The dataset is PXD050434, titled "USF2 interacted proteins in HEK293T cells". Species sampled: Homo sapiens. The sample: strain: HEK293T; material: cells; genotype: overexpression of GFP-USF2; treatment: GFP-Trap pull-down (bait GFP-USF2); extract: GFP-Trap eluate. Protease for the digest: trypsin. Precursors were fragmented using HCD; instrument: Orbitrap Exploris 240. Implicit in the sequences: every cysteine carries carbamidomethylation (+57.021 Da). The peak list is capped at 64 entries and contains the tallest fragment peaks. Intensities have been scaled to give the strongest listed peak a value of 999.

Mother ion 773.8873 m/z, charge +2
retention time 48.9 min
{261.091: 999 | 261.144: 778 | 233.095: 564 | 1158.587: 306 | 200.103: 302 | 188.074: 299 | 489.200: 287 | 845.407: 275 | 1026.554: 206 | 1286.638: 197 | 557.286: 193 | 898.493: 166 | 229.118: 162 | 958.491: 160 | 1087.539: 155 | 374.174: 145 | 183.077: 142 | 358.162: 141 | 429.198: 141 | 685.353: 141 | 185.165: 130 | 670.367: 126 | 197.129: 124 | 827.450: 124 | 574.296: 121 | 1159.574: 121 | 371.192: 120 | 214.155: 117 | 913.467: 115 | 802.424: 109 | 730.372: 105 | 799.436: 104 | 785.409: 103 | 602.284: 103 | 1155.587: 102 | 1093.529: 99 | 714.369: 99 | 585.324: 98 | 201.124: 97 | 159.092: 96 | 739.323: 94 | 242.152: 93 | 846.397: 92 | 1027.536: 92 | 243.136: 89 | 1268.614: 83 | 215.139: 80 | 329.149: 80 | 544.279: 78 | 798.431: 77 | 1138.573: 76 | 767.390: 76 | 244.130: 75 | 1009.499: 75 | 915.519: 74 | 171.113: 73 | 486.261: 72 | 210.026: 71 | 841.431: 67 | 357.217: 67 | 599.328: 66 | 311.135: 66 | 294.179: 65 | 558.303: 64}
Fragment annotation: 200.103 [int(AQ)], 201.124 [int(ID-28)], 229.118 [int(ID)], 233.095 [a2], 243.136 [y2-18], 244.130 [int(KD)], 261.091 [b2], 261.144 [y2], 358.162 [int(EID)], 371.192 [y3-18], 374.174 [b3], 429.198 [int(DLEA)], 489.200 [b4], 544.279 [b9^2], 602.284 [b5], 730.372 [b6], 845.407 [b7], 958.491 [b8], 1087.539 [b9], 1155.587 [y10-18], 1158.587 [b10], 1268.614 [b11-18], 1286.638 [b11]
Likeliest peptide: MEIDLKDLEAQIE
ID confidence: firm
Modifications: none
Calculated mass: 1545.7596 Da
Intensity explained: 56%
Bonds covered: 10 of 12
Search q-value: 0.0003
Order not fixed by the main ion series: M1-E2, I12-E13